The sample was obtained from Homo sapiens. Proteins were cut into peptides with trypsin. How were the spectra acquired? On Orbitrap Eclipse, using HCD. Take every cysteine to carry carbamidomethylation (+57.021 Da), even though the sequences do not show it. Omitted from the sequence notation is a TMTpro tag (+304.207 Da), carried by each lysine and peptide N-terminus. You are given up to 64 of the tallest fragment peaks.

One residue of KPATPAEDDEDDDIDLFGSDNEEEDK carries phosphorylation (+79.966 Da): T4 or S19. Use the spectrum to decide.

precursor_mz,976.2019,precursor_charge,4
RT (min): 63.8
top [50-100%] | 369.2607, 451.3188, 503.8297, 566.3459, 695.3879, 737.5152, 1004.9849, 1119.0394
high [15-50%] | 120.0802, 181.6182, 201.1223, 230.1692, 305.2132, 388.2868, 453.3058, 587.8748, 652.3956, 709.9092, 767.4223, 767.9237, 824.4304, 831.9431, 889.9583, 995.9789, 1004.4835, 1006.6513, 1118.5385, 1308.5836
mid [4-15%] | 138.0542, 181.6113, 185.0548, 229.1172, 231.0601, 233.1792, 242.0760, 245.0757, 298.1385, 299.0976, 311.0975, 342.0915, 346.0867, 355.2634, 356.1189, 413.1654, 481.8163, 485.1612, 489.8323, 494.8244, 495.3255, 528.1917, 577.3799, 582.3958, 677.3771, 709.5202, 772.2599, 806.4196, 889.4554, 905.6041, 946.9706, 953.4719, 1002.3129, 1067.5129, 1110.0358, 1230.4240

The site is S19, and the peptide is written KPATPAEDDEDDDIDLFGS[Phospho]DNEEEDK. b4^2+ at 503.8297, b9^2+ at 767.4223 and b13^2+ at 1004.4835: consistent with S19, not with T4.

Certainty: secure, 99%
Fragment matches:
y1	451.3188
y2	566.3459
y3	695.3879
y4	824.4304
y5	953.4719
y6	1067.5129
b1	737.5152
b1^2+	369.2607
b3	905.6041
b3^2+	453.3058
b4	1006.6513
b4^2+	503.8297
b6^2+	587.8748
b7^2+	652.3956
b8^2+	709.9092
b9^2+	767.4223
b10^2+	831.9431
b11^2+	889.4554
b12^2+	946.9706
b13^2+	1004.4835
b15^2+	1118.5385
y3-18	677.3771
y4-18	806.4196
y9-98	1308.5836
b4-18^2+	494.8244
b13-17^2+	995.9789
a1	709.5202
int(DI-28)	201.1223
int(DI)	229.1172
int(DD)	231.0601
int(ED)	245.0757
int(PAE)	298.1385
int(DDD)	346.0867
int(PAED)	413.1654
int(PAEDD)	528.1917
imm(F)	120.0802
whole tag	305.2132
b4-18^2+ 13C	495.3255
b9^2+ 13C	767.9237
b11^2+ 13C	889.9583
b13^2+ 13C	1004.9849
b15^2+ 13C	1119.0394